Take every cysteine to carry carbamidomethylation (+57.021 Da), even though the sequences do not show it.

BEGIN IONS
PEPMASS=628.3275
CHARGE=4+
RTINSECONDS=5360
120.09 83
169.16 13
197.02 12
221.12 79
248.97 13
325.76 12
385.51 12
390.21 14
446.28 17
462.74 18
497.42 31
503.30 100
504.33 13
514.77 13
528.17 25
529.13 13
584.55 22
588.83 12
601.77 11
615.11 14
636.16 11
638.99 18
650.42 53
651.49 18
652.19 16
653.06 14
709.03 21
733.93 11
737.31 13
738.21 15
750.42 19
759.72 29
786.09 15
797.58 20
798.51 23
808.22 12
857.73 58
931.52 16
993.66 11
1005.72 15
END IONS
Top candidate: TFDLEAFREGHLTPVFFGSALR [90%]
Elemental formula: C117H172N30O32; Mass error: +2.2 ppm; Share of listed intensity explained: 65%; Backbone bonds with an ion: 9 of 21; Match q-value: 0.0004; Protein: Peptide chain release factor 3 (prfC, A0A1S1P0P6); Position in protein: 245-266; Taxon: Methylorubrum extorquens; Measured neutral mass: 2509.281 Da
Peak labels: 446.28 [y4], 503.30 [y5], 650.42 [y6], 325.76 [y6^2], 797.58 [y7], 993.66 [y9], 497.42 [y9^2], 248.97 [b2], 652.19 [b11^2], 709.03 [b12^2], 759.72 [b13^2], 808.22 [b14^2], 857.73 [b15^2], 750.42 [b13-18^2], 221.12 [a2], 120.09 [Imm-F], 504.33 [y5 13C], 651.49 [y6 13C]

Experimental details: This one is from Methylorubrum extorquens PA1. Conditions of this sample: strain: PA1; material: bacterial cells. enzyme=trypsin. Fragment spectra were generated by HCD and measured on Orbitrap Fusion. Expect fragment mass errors of up to 0.5 m/z.